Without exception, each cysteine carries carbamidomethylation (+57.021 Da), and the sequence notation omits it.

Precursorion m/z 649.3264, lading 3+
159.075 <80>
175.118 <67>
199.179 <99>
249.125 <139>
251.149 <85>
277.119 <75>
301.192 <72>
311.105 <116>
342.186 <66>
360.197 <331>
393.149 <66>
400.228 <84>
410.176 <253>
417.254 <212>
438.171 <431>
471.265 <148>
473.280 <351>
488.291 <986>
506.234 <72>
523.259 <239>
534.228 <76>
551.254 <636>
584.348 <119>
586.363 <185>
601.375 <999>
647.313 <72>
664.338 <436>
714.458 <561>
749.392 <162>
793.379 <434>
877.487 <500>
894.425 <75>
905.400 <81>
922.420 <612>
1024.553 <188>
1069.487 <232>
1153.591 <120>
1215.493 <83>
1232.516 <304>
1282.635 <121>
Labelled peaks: 417.25 y3; 488.29 y4; 601.38 y5; 301.19 y5++; 714.46 y6; 877.49 y7; 1024.55 y8; 1153.59 y9; 1282.64 y10; 438.17 b4; 551.25 b5; 664.34 b6; 793.38 b7; 922.42 b8; 1069.49 b9; 1232.52 b10; 400.23 y3-NH3; 471.27 y4-NH3; 584.35 y5-NH3; 534.23 b5-NH3; 647.31 b6-NH3; 905.40 b8-NH3; 1215.49 b10-NH3; 159.08 a2; 410.18 a4; 523.26 a5; 894.43 a8; 249.13 M[+31.9898]L-CO internal; 251.15 HL internal; 277.12 M[+31.9898]L internal; 311.11 FM[+31.9898] internal; 342.19 ANR internal
Best candidate: DANHLIEEFM[+31.9898]LLANRK (90%)
Modifications: dioxidation on M10
Monoisotopic mass: 1944.9727 Da
Bond coverage: 10 of 15
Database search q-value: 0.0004
Protein's organism: Flavobacterium johnsoniae

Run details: The sample analysed here came from Flavobacterium johnsoniae UW101. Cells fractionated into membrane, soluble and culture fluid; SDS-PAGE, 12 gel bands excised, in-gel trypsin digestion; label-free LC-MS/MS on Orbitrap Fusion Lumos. Sample conditions: strain: UW101; material: soluble fraction; extract: SDS-PAGE gel bands, trypsin digest. The peptides result from digestion with trypsin. Mass spectrometer used: Orbitrap Fusion Lumos.